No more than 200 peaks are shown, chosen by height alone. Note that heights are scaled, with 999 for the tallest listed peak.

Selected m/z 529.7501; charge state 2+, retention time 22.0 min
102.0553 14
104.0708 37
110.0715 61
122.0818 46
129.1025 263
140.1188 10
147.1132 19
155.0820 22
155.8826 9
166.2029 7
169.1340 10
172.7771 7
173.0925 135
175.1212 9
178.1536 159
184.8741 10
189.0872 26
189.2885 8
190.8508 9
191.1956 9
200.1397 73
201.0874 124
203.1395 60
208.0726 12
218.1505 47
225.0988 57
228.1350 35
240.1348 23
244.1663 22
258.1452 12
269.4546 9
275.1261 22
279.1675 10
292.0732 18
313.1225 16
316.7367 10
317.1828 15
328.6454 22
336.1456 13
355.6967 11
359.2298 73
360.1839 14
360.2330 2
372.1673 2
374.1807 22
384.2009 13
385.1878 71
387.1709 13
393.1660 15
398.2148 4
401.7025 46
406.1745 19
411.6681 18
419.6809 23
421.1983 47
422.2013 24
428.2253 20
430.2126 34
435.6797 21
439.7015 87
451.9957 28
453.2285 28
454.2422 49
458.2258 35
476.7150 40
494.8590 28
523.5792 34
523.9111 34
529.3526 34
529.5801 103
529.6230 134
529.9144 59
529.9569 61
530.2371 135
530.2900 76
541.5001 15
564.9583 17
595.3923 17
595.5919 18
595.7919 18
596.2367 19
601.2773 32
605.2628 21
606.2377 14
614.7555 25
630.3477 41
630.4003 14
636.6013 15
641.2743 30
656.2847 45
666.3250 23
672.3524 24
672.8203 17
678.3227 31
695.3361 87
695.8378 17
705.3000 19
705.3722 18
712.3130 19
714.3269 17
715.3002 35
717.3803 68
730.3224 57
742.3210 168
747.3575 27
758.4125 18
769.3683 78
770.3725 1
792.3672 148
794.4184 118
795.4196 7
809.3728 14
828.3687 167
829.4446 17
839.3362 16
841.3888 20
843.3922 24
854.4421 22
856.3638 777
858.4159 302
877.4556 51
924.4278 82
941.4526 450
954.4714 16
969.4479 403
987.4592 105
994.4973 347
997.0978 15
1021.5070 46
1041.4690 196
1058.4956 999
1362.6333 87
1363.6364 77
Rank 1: AEKEM(+15.99)HNLA (very high)
PTMs: oxidation on M5; Bond coverage: 8 of 8; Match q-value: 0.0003; Protein: Serine/threonine-protein kinase RIO3 (RIOK3, O14730); Taxon: Homo sapiens; Residues whose order the peaks leave open: none
Fragment assignments: {"203.1395": "y2", "317.1828": "y3", "454.2422": "y4", "601.2773": "y5", "730.3224": "y6", "858.4159": "y7", "987.4592": "y8", "201.0874": "b2", "458.2258": "b4", "605.2628": "b5", "742.3210": "b6", "856.3638": "b7", "969.4479": "b8", "666.3250": "y6-CH4SO", "712.3130": "y6-H2O", "794.4184": "y7-CH4SO", "841.3888": "y7-NH3", "421.1983": "y7-NH3 2+", "678.3227": "b6-CH4SO", "792.3672": "b7-CH4SO", "839.3362": "b7-NH3", "419.6809": "b7-H2O 2+", "476.7150": "b8-NH3 2+", "173.0925": "a2", "714.3269": "a6", "828.3687": "a7", "941.4526": "a8", "1058.4956": "parent", "102.0553": "imm(E)", "110.0715": "imm(H)", "795.4196": "y7-CH4SO M+1"}

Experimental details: The sample was prepared from Homo sapiens. Recorded for this sample: strain: HCT116; material: colon cancer cells. No protease was added before measurement. Acquisition was done on Orbitrap Fusion Lumos.